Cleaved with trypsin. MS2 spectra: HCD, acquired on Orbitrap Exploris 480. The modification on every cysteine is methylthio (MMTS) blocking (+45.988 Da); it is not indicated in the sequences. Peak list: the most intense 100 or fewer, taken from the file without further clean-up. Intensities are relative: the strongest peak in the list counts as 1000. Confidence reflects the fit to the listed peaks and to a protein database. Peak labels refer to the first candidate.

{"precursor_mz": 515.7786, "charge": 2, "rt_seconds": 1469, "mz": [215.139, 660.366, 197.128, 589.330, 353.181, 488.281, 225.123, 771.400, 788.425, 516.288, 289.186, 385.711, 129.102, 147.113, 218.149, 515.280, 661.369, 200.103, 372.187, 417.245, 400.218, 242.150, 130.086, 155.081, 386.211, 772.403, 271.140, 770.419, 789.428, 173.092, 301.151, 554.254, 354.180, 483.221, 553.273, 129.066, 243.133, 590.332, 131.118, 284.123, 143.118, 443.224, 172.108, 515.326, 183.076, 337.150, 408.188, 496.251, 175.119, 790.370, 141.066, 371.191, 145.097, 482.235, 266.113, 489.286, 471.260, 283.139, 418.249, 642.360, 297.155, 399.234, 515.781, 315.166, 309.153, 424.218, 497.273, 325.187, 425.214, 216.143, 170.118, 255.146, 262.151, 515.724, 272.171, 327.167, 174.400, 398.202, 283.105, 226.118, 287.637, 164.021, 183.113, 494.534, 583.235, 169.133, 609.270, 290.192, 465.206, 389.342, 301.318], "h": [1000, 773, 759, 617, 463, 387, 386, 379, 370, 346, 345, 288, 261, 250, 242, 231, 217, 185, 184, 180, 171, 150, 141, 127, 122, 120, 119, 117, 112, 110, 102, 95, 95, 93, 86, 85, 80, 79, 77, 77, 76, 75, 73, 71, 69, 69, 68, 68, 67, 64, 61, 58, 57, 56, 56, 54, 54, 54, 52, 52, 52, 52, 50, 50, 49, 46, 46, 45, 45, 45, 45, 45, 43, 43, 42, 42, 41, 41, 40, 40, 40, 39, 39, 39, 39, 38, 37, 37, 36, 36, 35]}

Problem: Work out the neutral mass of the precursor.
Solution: Using (m/z − 1.00728) × 2, the mass is 1029.543 Da.

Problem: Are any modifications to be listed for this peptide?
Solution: Modifications to report: none.

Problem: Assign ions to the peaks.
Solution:
- y1 +K, 147.11
- y2 +A, 218.15
- y3 +A, 289.19
- y4 +Q, 417.25
- y5 +A, 488.28
- y6 +T, 589.33
- y7 +A, 660.37
- y8 +Q, 788.43
- b2 +EL, 243.13
- b3 +Q, 371.19
- y1-H2O, 129.10
- y1-NH3, 130.09
- y4-H2O, 399.23
- y4-NH3, 400.22
- y5-NH3, 471.26
- y7-H2O, 642.36
- y8-H2O, 770.42
- y8-NH3, 771.40
- y8-H2O^2, 385.71
- b2-H2O, 225.12
- b3-H2O, 353.18
- b4-H2O, 424.22
- a2, 215.14
- p^2, 515.78
- int. AT-CO, 145.10
- int. AT-H2O, 155.08
- int. QA-CO, 172.11
- int. AT, 173.09
- int. QA, 200.10
- int. LQ, 242.15
- int. AQA, 271.14
- int. QAT-H2O, 283.14
- int. QAT, 301.15
- int. QATA, 372.19
- a2 M+1, 216.14
- y3 M+1, 290.19
- y8-H2O^2 M+1, 386.21
- y4 M+1, 418.25
- y5 M+1, 489.29
- y6 M+1, 590.33
- y7 M+1, 661.37
- y8-NH3 M+1, 772.40
- y8 M+1, 789.43

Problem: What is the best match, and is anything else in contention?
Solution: ELQATAQAAK
Match probability: 99%